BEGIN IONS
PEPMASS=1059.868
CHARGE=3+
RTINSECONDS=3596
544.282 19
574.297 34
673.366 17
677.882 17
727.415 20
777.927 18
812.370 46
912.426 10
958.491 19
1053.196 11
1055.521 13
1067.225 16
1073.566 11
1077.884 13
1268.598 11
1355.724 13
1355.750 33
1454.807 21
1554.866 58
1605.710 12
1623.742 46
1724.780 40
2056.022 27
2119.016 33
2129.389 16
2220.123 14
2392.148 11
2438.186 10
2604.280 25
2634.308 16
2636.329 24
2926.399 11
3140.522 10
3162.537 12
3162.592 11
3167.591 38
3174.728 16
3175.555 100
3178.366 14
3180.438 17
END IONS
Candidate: AVIMEPIMKLEVVTPEEYM[Oxidation]GDIVGDLNR (90%)
Monoisotopic mass: 3176.5807 Da | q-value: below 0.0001 | Protein match: Elongation factor G (fusA, A0A3M7LG00) | Species: Chryseobacterium nematophagum | Neutral mass: 3176.582 Da | Residues the ladder does not order: A1-E5, P6-V12, P15-E17, Y18-M19, G20-D21, G24-R28
Peaks accounted for:
m/z 544.282: b5
m/z 574.297: y5
m/z 673.366: y6
m/z 677.882: b12(2+)
m/z 727.415: b13(2+)
m/z 777.927: b14(2+)
m/z 812.370: y14(2+)
m/z 912.426: y16(2+)
m/z 958.491: y9
m/z 1268.598: y11
m/z 1554.866: b14
m/z 1605.710: y14-18
m/z 1623.742: y14
m/z 1724.780: y15
m/z 2056.022: b18-17
m/z 2220.123: b19
m/z 2392.148: b21
m/z 2604.280: b23
m/z 2634.308: y23

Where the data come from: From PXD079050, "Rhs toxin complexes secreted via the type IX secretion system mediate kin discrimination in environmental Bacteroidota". Sample species: Chryseobacterium nematophagum. The sample: material: culture supernatant (secreted proteins); time: overnight culture; extract: TCA precipitation. The protease here was trypsin. Measured on timsTOF HT.